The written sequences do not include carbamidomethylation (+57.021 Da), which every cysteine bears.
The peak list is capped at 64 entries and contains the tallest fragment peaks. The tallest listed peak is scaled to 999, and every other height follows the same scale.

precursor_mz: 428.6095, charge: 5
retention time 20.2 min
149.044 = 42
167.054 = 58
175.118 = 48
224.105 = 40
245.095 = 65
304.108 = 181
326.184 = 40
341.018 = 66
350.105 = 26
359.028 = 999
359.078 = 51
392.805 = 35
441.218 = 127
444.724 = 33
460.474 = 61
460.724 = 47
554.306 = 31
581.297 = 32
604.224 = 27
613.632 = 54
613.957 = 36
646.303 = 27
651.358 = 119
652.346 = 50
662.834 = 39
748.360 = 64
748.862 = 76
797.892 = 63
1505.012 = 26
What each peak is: 175.118 = y1; 441.218 = y3; 554.306 = y4; 651.358 = y5; 326.184 = y5 2+; 581.297 = y9 2+; 662.834 = y10 2+; 748.360 = y12 2+; 797.892 = y13 2+; 613.632 = y15 3+; 748.862 = y12 2+ 13C
Candidate sequences:
#1 DGKPM[Oxidation]VGNYRPPCPLHER 0.99
Mods: oxidation on M5; Calculated monoisotopic mass: 2138.0150 Da; Cleavages seen: 9 of 17; Observed mass: 2138.011 Da; Order not shown by the fragments: D1-K3, P4-M5, G7-N8, R10-C13, H16-E17

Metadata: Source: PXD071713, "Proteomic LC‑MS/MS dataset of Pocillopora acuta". The analysed material came from Pocillopora acuta. Conditions of this sample: material: whole larvae (pool of 10); time: stage 4 settler. Protease for the digest: trypsin. Fragmentation was carried out by HCD, with Q Exactive HF as the instrument.